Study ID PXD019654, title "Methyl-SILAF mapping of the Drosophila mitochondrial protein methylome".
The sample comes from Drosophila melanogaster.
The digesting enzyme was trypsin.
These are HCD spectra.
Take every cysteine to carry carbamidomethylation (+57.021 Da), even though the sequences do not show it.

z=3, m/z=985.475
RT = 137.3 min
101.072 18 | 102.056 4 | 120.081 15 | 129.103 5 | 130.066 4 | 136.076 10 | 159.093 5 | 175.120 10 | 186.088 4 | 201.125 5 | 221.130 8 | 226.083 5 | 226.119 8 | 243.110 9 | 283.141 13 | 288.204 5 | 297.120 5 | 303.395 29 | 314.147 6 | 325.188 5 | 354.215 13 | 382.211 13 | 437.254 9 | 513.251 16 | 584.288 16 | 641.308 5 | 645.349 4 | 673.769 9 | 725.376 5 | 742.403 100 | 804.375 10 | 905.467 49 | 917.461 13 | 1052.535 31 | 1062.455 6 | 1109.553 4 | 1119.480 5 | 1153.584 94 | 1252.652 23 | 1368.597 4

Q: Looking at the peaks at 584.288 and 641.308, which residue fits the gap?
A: Delta = 57.020; match: glycine (G) (residue mass 57.021).

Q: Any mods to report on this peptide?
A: No, nothing to report.

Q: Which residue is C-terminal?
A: Arginine (R)

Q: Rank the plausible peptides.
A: GPQVMAGYLNNDEANQVTFYPGNWLR (99%)

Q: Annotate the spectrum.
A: y1 175.120, y2 288.204, y5 645.349, y6 742.403, y7 905.467, y8 1052.535, y9 1153.584, y10 1252.652, b3 283.141, b4 382.211, b5 513.251, b6 584.288, b7 641.308, b8 804.375, b9 917.461, y6-NH3 725.376, a4 354.215, internal AN 186.088, internal VT 201.125, internal PQ 226.119, internal NQ 243.110, internal ANQ 314.147, internal PQV 325.188, imm(Q) 101.072, imm(E) 102.056, imm(F) 120.081, imm(Y) 136.076, imm(W) 159.093